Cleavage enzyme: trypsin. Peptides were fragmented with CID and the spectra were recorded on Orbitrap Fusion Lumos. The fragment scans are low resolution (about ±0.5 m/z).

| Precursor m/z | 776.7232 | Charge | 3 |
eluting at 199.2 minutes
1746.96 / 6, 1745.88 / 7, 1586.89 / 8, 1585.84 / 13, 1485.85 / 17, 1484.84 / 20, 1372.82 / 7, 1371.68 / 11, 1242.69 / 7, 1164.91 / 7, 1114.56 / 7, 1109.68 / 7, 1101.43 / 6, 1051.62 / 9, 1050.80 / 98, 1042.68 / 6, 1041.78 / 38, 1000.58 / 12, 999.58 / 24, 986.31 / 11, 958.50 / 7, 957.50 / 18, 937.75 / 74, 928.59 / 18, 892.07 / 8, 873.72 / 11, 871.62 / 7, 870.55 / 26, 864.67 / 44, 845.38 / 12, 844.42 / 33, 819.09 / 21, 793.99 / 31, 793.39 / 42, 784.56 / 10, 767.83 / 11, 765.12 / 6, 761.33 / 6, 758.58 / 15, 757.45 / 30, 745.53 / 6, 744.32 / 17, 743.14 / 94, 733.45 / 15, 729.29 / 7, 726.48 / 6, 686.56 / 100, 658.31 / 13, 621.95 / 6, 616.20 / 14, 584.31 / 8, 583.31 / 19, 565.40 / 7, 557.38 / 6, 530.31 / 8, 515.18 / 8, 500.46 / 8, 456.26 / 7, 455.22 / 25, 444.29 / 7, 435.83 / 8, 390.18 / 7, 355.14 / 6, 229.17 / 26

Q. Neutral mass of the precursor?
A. With 1.00728 as the proton mass, (m/z − 1.00728) × 3 = 2327.148 Da.

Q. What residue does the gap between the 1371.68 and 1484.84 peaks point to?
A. The separation is 113.16, consistent with leucine or isoleucine (L/I) at residue mass 113.08.

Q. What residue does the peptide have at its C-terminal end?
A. Leucine or isoleucine (L/I).

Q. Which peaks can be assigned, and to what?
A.
y2 229.17
b7++ 435.83
y4 455.22
y4 isotope 456.26
b8++ 500.46
b4 530.31
y5-H2O 565.40
y5 583.31
y5 isotope 584.31
b10++ 621.95
b5 658.31
b11++ 686.56
b12++ 743.14
b6 757.45
b6 isotope 758.58
b13-H2O++ 784.56
b13++ 793.39
y7 844.42
y7 isotope 845.38
b14-H2O++ 864.67
b7 870.55
b7 isotope 871.62
b14++ 873.72
b15-H2O++ 928.59
b15++ 937.75
y8 957.50
y8 isotope 958.50
b16++ 986.31
b8 999.58
b8 isotope 1000.58
b17-H2O++ 1041.78
b17++ 1050.80
b9 1114.56
b10 1242.69
b11 1371.68
b11 isotope 1372.82
b12 1484.84
b12 isotope 1485.85
b13 1585.84
b13 isotope 1586.89
b14 1745.88
b14 isotope 1746.96

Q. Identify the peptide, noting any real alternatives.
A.
* (tmt)-GGSVQVLEDQELTC(cam)QPEPL | 99%

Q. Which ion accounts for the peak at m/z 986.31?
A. The ion b16++ gives the peak at m/z 986.31; it corresponds to the first 16 residues (GGSVQVLEDQELTCQP), charge 2+.

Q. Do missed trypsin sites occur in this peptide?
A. No, none.